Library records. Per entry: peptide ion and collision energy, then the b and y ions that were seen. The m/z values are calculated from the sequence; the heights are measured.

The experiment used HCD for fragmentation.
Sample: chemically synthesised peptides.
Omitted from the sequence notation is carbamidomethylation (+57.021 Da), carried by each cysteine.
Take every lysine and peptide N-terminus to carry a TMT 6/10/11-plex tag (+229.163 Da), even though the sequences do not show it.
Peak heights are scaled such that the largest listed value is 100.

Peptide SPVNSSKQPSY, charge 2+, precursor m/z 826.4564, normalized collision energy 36
182.081 3 y1+
269.113 12 y2+
317.202 100 b1+
366.166 17 y3+
414.255 3 b2+
494.225 4 y4+
513.323 22 b3+
579.848 49 b7++
627.366 27 b4+
643.877 89 b8++
668.359 6 y10++
692.403 6 b9++
714.398 17 b5+
735.919 21 b10++
801.430 16 b6+
851.482 19 y5+
938.514 16 y6+
1025.547 25 y7+
1139.589 27 y8+
1158.688 8 b7+
1238.658 7 y9+
1286.747 11 b8+
1335.711 59 y10+

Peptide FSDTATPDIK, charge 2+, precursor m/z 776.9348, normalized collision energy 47
376.276 58 y1+
377.239 40 b1+
464.271 18 b2+
489.360 53 y2+
579.298 100 b3+
604.387 5 y3+
680.345 34 b4+
701.440 22 y4+
751.382 20 b5+
802.487 2 y5+
852.430 6 b6+
1064.510 4 b8+

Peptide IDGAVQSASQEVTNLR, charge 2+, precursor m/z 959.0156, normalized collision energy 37
175.119 62 y1+
288.203 10 y2+
343.254 47 b1+
402.246 11 y3+
458.281 100 b2+
503.294 14 y4+
515.303 30 b3+
586.340 70 b4+
602.362 30 y5+
685.408 48 b5+
731.405 11 y6+
813.467 33 b6+
859.463 6 y7+
900.499 19 b7+
946.495 13 y8+
971.536 18 b8+
1017.532 14 y9+
1058.568 11 b9+
1104.564 24 y10+
1186.627 9 b10+
1232.623 26 y11+
1315.669 13 b11+
1331.691 16 y12+
1402.729 6 y13+
1414.738 11 b12+
1459.750 63 y14+
1515.785 2 b13+
1574.777 26 y15+
1629.828 2 b14+

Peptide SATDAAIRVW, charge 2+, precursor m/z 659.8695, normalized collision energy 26
205.097 5 y1+
304.166 5 y2+
317.202 7 b1+
388.239 5 b2+
508.290 46 b8++
557.825 38 b9++
604.314 97 b4+
644.388 4 y5+
675.351 8 b5+
715.425 100 y6+
746.388 23 b6+
830.452 6 y7+
859.472 10 b7+
931.500 8 y8+
1002.537 11 y9+

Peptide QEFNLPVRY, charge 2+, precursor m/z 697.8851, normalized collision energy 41
182.081 2 y1+
338.182 6 y2+
358.229 27 b1+
437.251 1 y3+
487.271 47 b2+
534.303 18 y4+
607.348 5 b8++
634.340 32 b3+
647.388 8 y5+
748.383 100 b4+
761.430 5 y6+
861.467 31 b5+
908.499 15 y7+
958.520 2 b6+
1037.542 8 y8+

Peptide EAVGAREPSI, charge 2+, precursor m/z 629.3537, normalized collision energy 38
132.102 4 y1+
219.134 33 y2+
316.187 92 y3+
359.213 81 b1+
407.243 100 b6++
430.250 55 b2+
445.229 4 y4+
471.764 100 b7++
520.290 9 b8++
529.318 62 b3+
563.806 34 b9++
586.340 38 b4+
601.330 5 y5+
657.377 33 b5+
672.367 5 y6+
729.389 26 y7+
813.478 3 b6+
828.457 16 y8+
899.495 42 y9+
942.521 1 b7+

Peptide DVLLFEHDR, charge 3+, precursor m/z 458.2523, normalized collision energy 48
175.119 27 y1+
214.106 4 y3++
290.146 8 y2+
345.197 100 b1+
427.205 10 y3+
444.266 59 b2+
556.247 6 y4+
557.350 25 b3+
670.434 2 b4+
703.316 4 y5+

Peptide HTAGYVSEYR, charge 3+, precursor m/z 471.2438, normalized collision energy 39
175.119 33 y1+
184.118 23 b1++
234.642 30 b2++
270.161 11 b3++
298.671 29 b4++
338.182 84 y2+
367.229 70 b1+
380.203 2 b5++
467.225 11 y3+
468.277 24 b2+
539.314 23 b3+
554.257 100 y4+
596.335 79 b4+
653.325 43 y5+
759.399 18 b5+
816.389 7 y6+
873.410 24 y7+
944.447 3 y8+

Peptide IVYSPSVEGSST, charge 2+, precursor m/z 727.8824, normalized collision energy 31
120.066 6 y1+
207.098 19 y2+
294.130 3 y3+
343.254 16 b1+
351.151 2 y4+
442.323 29 b2+
480.194 8 y5+
579.262 1 y6+
605.386 40 b3+
692.418 100 b4+
763.347 5 y8+
876.503 66 b6+
975.571 54 b7+
1104.614 38 b8+
1161.635 18 b9+
1248.667 15 b10+

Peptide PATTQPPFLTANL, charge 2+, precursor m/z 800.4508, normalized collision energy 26
246.145 14 y2+
317.182 4 y3+
418.230 5 y4+
531.314 3 y5+
600.355 5 b4+
678.382 2 y6+
728.414 100 b5+
825.467 4 b6+
872.488 22 y8+
1069.588 10 b8+
1182.672 11 b9+
1283.720 3 b10+
1354.757 4 b11+

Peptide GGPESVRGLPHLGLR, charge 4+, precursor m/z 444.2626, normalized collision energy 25
175.119 7 y1+
229.658 3 y4++
288.203 2 y2+
298.187 1 y5++
344.213 8 b2+
345.224 52 y3+
346.714 5 y6++
402.247 17 y11+++
431.767 1 y8++
439.581 50 b11+++
456.759 1 b7++
458.309 72 y4+
477.275 9 b12+++
477.612 8 y13+++
485.269 11 b8++
496.282 4 b13+++
496.620 5 y14+++
533.977 2 b14+++
541.811 100 b9++
570.308 10 b4+
590.338 31 b10++
595.367 9 y5+
602.867 2 y11++
657.341 2 b5+
658.867 33 b11++
667.389 1 y12++
692.420 2 y6+
744.426 1 y14++